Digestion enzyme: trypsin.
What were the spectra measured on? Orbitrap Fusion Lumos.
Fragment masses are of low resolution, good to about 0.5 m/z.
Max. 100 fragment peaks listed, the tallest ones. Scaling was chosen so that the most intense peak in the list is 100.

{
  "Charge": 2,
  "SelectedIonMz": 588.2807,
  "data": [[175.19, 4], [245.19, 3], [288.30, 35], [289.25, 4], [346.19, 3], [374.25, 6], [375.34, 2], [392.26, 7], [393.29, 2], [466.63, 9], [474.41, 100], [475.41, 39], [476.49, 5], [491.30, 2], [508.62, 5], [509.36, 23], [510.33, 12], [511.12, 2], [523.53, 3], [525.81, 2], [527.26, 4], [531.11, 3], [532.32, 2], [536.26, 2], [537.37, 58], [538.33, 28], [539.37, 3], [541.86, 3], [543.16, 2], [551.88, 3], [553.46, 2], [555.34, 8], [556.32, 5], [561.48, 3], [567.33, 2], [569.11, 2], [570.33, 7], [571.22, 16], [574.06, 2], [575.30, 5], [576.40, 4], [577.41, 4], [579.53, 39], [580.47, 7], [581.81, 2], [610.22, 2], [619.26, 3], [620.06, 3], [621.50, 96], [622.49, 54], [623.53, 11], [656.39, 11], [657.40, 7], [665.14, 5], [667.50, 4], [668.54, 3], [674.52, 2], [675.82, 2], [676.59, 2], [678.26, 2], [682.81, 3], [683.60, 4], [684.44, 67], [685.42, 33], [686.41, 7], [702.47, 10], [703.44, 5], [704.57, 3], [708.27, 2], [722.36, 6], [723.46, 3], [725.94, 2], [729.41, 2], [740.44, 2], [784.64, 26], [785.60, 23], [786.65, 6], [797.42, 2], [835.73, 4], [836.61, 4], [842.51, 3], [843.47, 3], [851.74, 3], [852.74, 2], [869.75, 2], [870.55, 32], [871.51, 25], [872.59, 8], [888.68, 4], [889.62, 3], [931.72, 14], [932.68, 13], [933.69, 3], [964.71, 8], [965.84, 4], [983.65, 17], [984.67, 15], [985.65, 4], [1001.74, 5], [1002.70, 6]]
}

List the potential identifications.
{"EDFYFWLR": "99%"}

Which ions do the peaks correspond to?
175.19,y1
245.19,b2
288.30,y2
374.25,b3-H2O
375.34,b3-H2O+i
392.26,b3
393.29,b3+i
466.63,y6^2
474.41,y3
475.41,y3+i
537.37,b4-H2O
538.33,b4-H2O+i
555.34,b4
579.53,prec-H2O^2
621.50,y4
684.44,b5-H2O
685.42,b5-H2O+i
702.47,b5
703.44,b5+i
784.64,y5
870.55,b6-H2O
931.72,y6
983.65,b7-H2O
1001.74,b7